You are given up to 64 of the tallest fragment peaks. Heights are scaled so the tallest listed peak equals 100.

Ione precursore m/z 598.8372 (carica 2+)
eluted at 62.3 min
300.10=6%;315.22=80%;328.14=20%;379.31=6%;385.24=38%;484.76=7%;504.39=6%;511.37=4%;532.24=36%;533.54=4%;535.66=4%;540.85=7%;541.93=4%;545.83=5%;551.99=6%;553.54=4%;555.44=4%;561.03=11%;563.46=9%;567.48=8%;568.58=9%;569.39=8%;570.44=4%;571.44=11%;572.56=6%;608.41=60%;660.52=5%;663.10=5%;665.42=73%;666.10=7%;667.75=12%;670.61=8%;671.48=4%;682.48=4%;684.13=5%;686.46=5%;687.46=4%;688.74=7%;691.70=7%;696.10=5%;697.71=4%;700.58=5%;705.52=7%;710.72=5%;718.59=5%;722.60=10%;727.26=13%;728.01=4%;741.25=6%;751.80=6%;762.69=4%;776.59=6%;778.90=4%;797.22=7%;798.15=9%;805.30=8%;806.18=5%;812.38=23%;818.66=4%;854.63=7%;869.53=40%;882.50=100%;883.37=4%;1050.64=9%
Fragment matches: [(315.22, "y3 +PAK"), (511.37, "y5 +PV"), (608.41, "y6 +P"), (665.42, "y7 +G"), (812.38, "y8 +F"), (869.53, "y9 +G"), (484.76, "y10^2 +V"), (328.14, "b3 +(fo)-SLV"), (385.24, "b4 +G"), (532.24, "b5 +F"), (686.46, "b7 +GP"), (882.50, "b9 +PV"), (1050.64, "b11 +PA"), (571.44, "b6-H2O"), (504.39, "a5"), (572.56, "b6-H2O M+1"), (883.37, "b9 M+1")]
Candidate peptides:
1) (fo)-SLVGFGPPVPAK [high, 90%]
Modifications: formylation on the N-terminus | Precursor error: -0.2 ppm | Explained intensity: 64% | Bond coverage: 8 of 11 | Precursor neutral mass: 1195.660 Da

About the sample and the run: Species in the dataset: Mus musculus and Rattus norvegicus. The sample: material: brain membrane fraction; treatment: affinity purification with anti-RTN4R; method: Orbitrap Elite, CID top10. The protein sample was treated with trypsin for digestion. Fragment tolerance: 0.5 m/z.